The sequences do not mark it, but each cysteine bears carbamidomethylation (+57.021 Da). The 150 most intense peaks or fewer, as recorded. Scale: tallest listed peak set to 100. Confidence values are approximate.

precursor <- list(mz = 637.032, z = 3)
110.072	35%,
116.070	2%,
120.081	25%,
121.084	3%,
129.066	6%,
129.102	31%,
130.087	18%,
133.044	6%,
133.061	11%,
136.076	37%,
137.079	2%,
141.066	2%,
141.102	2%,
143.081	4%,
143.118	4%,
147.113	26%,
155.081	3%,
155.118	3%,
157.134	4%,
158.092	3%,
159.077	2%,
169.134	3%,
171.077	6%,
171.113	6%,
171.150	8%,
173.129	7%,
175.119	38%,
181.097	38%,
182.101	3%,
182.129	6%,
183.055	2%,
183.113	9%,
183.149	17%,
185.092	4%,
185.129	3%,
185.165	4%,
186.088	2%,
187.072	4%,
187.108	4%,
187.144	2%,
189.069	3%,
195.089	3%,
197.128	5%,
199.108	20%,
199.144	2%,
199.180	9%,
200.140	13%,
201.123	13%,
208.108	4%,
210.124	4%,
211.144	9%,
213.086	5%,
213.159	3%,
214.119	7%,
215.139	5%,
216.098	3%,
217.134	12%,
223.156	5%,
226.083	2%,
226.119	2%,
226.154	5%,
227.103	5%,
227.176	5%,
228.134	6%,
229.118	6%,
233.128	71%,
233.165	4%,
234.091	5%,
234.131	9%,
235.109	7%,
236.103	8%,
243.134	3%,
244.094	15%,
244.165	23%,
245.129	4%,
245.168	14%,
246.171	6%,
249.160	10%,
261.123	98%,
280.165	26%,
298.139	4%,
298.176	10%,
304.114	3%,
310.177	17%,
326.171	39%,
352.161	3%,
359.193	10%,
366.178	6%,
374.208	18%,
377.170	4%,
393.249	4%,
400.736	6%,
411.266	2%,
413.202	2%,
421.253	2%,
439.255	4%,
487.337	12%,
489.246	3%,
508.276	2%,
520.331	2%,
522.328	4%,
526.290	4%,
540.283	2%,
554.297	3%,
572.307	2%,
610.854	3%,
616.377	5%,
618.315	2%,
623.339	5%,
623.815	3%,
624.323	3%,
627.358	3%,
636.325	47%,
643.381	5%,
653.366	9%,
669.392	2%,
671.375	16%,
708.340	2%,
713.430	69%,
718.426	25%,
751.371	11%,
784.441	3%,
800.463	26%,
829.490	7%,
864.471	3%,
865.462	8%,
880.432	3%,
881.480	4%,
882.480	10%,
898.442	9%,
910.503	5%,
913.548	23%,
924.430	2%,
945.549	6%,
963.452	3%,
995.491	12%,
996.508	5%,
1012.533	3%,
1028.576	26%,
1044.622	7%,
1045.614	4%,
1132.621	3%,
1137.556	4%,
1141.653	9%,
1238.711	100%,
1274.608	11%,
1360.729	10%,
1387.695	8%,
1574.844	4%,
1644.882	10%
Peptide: PYIPTVPLDLSPEAIKR
Reliability: almost certain
Alternative assignments: none in contention
Modifications: none
Molecular formula: C89H145N21O25
Monoisotopic mass: 1908.0720 Da
Intensity explained: 55%
Bonds covered: 12 of 16
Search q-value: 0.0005
Observed mass: 1908.074 Da
Peaks accounted for:
136.076	Y immonium
137.079	Y immonium 13C
157.134	internal AI-CO
158.092	y1-NH3
169.134	internal VP-CO
171.113	internal PT-CO
173.129	internal TV-CO
175.119	y1
181.097	internal PT-H2O
182.101	internal PT-H2O 13C
183.113	internal TV-H2O
183.149	internal IP-CO
185.092	internal SP
185.129	internal AI
197.128	internal VP
199.108	internal PT
200.140	y3-NH3++
201.123	internal TV
211.144	internal IP
227.103	internal PE
229.118	internal LD
233.128	a2
234.131	a2 13C
261.123	b2
280.165	internal PTV-H2O
298.139	internal PEA
298.176	internal PTV
326.171	internal PLD
374.208	b3
400.736	y7++
413.202	internal DLSP
439.255	internal PLDL
487.337	y4
526.290	internal PLDLS
554.297	b5-H2O
572.307	b5
610.854	y11-H2O++
616.377	y5
623.339	internal PTVPLD
643.381	a6
653.366	b6-H2O
669.392	y12++
671.375	b6
713.430	y6
800.463	y7
913.548	y8
1028.576	y9
1141.653	y10
1238.711	y11

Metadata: Organisms in this study: Spodoptera frugiperda and Trichoplusia ni. Sample details: strain: Sf21; material: cells; extract: tryptic peptides, high pH reversed-phase prefractionated; method: MaxQuant Andromeda peak list, HCD FTMS. Digestion: trypsin. The software merged each recognised isotope cluster into one peak at charge 1.